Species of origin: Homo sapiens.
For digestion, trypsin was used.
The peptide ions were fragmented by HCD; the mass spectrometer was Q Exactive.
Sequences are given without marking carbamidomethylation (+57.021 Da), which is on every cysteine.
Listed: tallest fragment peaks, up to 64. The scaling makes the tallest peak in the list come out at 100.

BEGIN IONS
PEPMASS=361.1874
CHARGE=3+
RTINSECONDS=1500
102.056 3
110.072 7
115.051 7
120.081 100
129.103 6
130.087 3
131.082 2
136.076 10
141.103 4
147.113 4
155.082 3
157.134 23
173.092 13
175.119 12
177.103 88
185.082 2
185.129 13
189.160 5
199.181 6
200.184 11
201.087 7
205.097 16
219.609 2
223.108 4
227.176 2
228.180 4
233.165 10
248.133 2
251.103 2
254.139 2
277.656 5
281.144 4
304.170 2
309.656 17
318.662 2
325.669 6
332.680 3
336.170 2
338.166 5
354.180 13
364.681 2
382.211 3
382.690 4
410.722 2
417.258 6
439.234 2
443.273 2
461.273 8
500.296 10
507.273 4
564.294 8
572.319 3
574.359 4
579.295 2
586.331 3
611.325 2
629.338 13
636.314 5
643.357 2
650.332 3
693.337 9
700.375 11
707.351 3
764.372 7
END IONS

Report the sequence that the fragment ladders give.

The uncharged mass of the precursor at m/z 361.1874 (3+) is 1080.540 Da.

y ladder, starting at 19.018 for water plus a proton, read from the C-terminus:
y1 175.119: +156.101 = R
y? 417.258: +242.139 = perhaps E + L/I, or K + N (order unknown)
y? 564.294: +147.036 = M(+15.99)
y? 693.337: +129.043 = E
y? 764.372: +71.035 = A
Mass difference, last y ion to MH+: 317.18 = a gap (residues unknown)

From these steps alone: [317.18 Da]AEM[Oxidation][242.139 Da]R.

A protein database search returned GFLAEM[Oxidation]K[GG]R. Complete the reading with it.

GFL weighs 317.174, for the gap of 317.18.
K[GG] weighs 242.138, for the gap of 242.139.
Peptide mass: 1080.539 Da (calculated).

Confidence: near certain
Peak assignments: 102.056 -> E immonium | 120.081 -> F immonium | 157.134 -> int(LA-CO) | 173.092 -> int(AE-CO) | 175.119 -> y1 | 177.103 -> a2 | 185.129 -> int(LA) | 201.087 -> int(AE) | 205.097 -> b2 | 338.166 -> y4-H2O^2 | 382.690 -> y5^2 | 417.258 -> y2 | 439.234 -> y6^2 | 500.296 -> y3-CH4SO | 564.294 -> y3 | 629.338 -> y4-CH4SO | 693.337 -> y4 | 700.375 -> y5-CH4SO | 764.372 -> y5